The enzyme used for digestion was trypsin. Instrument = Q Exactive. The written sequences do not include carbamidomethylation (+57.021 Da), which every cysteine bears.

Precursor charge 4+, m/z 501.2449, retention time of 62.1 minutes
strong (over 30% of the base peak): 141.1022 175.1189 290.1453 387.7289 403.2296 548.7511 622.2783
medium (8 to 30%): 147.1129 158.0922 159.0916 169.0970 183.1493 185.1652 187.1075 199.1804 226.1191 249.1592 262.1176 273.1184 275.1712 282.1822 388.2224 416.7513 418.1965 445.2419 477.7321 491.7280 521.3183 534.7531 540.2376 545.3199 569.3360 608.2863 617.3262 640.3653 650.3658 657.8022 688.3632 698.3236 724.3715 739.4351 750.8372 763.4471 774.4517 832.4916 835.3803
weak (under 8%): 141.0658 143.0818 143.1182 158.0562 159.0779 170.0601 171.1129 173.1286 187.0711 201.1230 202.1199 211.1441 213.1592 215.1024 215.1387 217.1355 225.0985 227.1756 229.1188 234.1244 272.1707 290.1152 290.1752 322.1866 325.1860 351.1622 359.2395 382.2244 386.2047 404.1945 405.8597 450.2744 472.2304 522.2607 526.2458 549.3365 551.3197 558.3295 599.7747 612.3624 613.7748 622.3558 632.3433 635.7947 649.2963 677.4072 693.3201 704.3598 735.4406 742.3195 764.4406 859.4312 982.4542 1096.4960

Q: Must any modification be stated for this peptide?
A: Modifications to report: none.

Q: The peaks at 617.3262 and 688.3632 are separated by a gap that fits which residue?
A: The observed gap, 71.0370, agrees with the residue mass of alanine (A), 71.0371.

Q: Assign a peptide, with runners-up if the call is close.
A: WERPEHFNFAADVIDR
Assignment confidence: 99%

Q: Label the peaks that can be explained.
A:
175.1189: y1
290.1453: y2
403.2296: y3
202.1199: y3^2
617.3262: y5
688.3632: y6
472.2304: b3
698.3236: b5
835.3803: b6
418.1965: b6^2
982.4542: b7
491.7280: b7^2
1096.4960: b8
548.7511: b8^2
622.2783: b9^2
657.8022: b10^2
693.3201: b11^2
750.8372: b12^2
158.0922: y1-NH3
273.1184: y2-NH3
386.2047: y3-NH3
540.2376: b8-NH3^2
613.7748: b9-NH3^2
649.2963: b10-NH3^2
742.3195: b12-NH3^2
143.0818: internal AA
159.0779: internal AD-CO
185.1652: internal VI-CO
187.0711: internal AD
187.1075: internal DV-CO
201.1230: internal ID-CO
213.1592: internal VI
215.1024: internal DV
229.1188: internal ID
234.1244: internal FN-CO
262.1176: internal FN
404.1945: internal NFAA
159.0916: W immonium